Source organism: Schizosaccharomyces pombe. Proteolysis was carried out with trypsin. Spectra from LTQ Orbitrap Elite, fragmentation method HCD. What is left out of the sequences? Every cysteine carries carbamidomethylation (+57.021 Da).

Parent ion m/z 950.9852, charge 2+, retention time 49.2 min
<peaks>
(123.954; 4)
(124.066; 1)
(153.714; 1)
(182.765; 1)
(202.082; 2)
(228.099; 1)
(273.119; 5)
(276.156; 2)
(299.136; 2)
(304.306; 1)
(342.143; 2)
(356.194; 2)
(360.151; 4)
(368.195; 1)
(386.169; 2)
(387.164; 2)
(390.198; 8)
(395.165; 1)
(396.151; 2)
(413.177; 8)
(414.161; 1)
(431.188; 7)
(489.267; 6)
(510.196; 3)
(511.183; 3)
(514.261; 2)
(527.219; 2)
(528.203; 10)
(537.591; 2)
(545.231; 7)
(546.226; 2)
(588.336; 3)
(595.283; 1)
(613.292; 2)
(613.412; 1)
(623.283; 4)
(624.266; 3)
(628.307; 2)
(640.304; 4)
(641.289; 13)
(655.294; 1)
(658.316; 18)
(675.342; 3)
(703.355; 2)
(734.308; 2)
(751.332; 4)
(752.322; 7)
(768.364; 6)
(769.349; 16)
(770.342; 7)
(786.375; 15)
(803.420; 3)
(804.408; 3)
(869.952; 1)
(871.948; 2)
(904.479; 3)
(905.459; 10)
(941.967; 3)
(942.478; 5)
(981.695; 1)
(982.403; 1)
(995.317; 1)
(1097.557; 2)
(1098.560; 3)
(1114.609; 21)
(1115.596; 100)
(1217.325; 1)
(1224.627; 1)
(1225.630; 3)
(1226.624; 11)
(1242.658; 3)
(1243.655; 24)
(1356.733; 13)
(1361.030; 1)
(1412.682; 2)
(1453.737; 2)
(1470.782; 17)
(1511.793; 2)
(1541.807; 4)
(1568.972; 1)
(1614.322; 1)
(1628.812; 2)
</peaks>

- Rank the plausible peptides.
  SANSANLQPITTN[Deamidated]VVNEK
Chance of being right: 99%

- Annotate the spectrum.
  internal NS = 202.082 | b3+ = 273.119 | y2+ = 276.156 | b4-H2O+ = 342.143 | internal NLQ = 356.194 | b4+ = 360.151 | internal NSAN = 387.164 | y3+ = 390.198 | b5-H2O+ = 413.177 | b5-NH3+ = 414.161 | b5+ = 431.188 | y4+ = 489.267 | b6-H2O+ = 527.219 | b6-NH3+ = 528.203 | b6+ = 545.231 | y5+ = 588.336 | b7-H2O+ = 640.304 | b7-NH3+ = 641.289 | b7+ = 658.316 | y6+ = 703.355 | b8-H2O+ = 768.364 | b8-NH3+ = 769.349 | b8+ = 786.375 | y7+ = 804.408 | y16++ = 871.948 | y8+ = 905.459 | parent-NH3++ = 942.478 | b11+ = 1097.557 | y10-NH3+ = 1098.560 | y10+ = 1115.596 | y11-H2O+ = 1225.630 | y11-NH3+ = 1226.624 | y11+ = 1243.655 | y12+ = 1356.733 | y13-NH3+ = 1453.737 | y13+ = 1470.782 | y14+ = 1541.807

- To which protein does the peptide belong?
  Pre-mRNA-splicing factor cwf28 (cwf28, O43031), residues 152 to 169.